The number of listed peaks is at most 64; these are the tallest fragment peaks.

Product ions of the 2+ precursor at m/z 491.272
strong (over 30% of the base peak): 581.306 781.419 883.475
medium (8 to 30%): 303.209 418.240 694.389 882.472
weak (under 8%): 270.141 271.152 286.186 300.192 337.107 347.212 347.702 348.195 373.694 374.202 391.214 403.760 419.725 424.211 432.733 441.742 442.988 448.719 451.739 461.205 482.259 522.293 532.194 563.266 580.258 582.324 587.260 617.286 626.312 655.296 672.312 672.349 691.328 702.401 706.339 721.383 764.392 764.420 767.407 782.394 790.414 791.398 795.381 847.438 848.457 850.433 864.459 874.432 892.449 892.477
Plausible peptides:
#1 VTSLYDKR (0.99)
PTMs: none
Calculated monoisotopic mass: 980.5291 Da
Explained intensity: 68%
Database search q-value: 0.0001
Species: Flavobacterium johnsoniae
Residues whose order the peaks leave open: K7-R8
Fragment matches:
  303.209 y(2)
  418.240 y(3)
  581.306 y(4)
  694.389 y(5)
  347.702 y(5)++
  781.419 y(6)
  391.214 y(6)++
  882.472 y(7)
  441.742 y(7)++
  286.186 y(2)-NH3
  764.392 y(6)-NH3
  864.459 y(7)-H2O
  432.733 y(7)-H2O++
  270.141 b(3)-H2O
  790.414 b(7)-NH3
  482.259 parent-H2O++

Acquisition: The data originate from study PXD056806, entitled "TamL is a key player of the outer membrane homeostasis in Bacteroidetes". Sample species: Flavobacterium johnsoniae. Experimental condition: medium: CYE medium. Enzyme: trypsin. The mass spectrometer used for acquisition was timsTOF Pro.